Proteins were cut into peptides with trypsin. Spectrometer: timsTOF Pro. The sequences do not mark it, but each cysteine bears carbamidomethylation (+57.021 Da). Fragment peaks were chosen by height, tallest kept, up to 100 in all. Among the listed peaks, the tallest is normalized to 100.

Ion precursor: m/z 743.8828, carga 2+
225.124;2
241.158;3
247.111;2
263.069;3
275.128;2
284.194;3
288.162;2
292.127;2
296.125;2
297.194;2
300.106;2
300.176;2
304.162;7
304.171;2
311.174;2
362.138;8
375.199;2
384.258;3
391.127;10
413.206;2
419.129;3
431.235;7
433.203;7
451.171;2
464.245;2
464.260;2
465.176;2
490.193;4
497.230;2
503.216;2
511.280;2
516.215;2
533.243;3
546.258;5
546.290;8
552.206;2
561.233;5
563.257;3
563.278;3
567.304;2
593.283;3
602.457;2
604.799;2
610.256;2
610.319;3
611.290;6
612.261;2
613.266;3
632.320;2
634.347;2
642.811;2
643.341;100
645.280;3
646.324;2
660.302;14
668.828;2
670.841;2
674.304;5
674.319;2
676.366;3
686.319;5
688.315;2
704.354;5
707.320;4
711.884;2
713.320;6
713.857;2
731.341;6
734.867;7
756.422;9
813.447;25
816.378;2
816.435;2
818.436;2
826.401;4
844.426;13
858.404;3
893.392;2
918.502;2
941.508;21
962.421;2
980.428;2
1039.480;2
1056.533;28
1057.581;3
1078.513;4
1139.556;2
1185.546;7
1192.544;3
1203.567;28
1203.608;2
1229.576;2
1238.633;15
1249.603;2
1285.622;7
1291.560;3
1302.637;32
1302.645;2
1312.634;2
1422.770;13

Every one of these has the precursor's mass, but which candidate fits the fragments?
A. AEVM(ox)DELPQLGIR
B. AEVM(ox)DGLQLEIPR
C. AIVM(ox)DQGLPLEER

Select C (AIVM(ox)DQGLPLEER). For the b and y ions, the match counts are 1 for A, 1 for B and 17 for C.

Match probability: 0.99
Labelled peaks: {"247.11": "internal VM(ox)", "263.07": "internal M(ox)D", "284.19": "b(3)", "304.16": "y(2)", "362.14": "internal VM(ox)D", "391.13": "internal M(ox)DQ", "431.24": "b(4)", "433.20": "y(3)", "490.19": "internal VM(ox)DQ", "546.26": "b(5)", "546.29": "y(4)", "593.28": "y(10)-H2O++", "610.32": "b(6)-CH4SO", "642.81": "y(11)-H2O++", "643.34": "y(5)", "646.32": "a(6)", "674.32": "b(6)", "711.88": "p-CH4SO++", "713.32": "b(7)-H2O", "731.34": "b(7)", "734.87": "p-H2O++", "756.42": "y(6)", "813.45": "y(7)", "826.40": "b(8)-H2O", "844.43": "b(8)", "941.51": "y(8)", "1056.53": "y(9)", "1185.55": "y(10)-H2O", "1203.57": "y(10)", "1238.63": "y(11)-CH4SO", "1285.62": "y(11)-NH3", "1302.64": "y(11)", "1312.63": "b(12)"}